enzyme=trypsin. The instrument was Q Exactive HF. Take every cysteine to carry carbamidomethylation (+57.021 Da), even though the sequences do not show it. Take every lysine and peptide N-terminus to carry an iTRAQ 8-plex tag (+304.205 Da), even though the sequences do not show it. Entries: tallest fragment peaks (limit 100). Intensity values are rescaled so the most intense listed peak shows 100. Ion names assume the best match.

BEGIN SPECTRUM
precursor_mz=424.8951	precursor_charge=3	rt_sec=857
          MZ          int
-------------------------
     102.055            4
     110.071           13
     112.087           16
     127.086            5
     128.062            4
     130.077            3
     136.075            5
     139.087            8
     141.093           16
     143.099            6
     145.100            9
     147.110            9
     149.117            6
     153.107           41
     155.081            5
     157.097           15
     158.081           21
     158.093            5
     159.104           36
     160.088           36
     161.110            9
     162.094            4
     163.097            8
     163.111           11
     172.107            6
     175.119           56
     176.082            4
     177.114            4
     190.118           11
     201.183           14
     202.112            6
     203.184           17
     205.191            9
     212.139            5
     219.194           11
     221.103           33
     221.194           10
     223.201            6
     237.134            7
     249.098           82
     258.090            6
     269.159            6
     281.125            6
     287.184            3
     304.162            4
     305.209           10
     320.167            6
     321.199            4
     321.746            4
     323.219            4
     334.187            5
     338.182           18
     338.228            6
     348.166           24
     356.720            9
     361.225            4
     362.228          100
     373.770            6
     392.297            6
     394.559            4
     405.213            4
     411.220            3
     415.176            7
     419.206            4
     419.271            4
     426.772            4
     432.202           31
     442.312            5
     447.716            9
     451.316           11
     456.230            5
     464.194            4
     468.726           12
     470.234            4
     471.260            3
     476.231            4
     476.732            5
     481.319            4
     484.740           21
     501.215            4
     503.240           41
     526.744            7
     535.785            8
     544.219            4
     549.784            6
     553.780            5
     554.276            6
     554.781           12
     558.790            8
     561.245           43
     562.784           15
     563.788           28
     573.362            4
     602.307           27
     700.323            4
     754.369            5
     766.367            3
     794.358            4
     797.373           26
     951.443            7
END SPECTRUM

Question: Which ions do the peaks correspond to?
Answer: y_1 175.119, y_2 304.162, y_3 464.194, y_4 561.245, y_4^2+ 281.125, y_7^2+ 456.230, b_1 362.228, b_4^2+ 356.720, b_7^2+ 549.784, y_1-17 158.093, y_4-17 544.219, y_5-17 700.323, y_6-17 797.373, y_7-17^2+ 447.716, E immonium 102.055, R-17 immonium 112.087

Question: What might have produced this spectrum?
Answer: GPPRPCER, 0.98

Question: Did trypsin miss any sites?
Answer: There are none.

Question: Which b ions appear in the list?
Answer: b1, b4 and b7.

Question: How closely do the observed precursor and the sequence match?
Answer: Against the calculated m/z of 424.8977, the error is -6.0 ppm.

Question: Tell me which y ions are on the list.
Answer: y1, y2, y3, y4 and y7.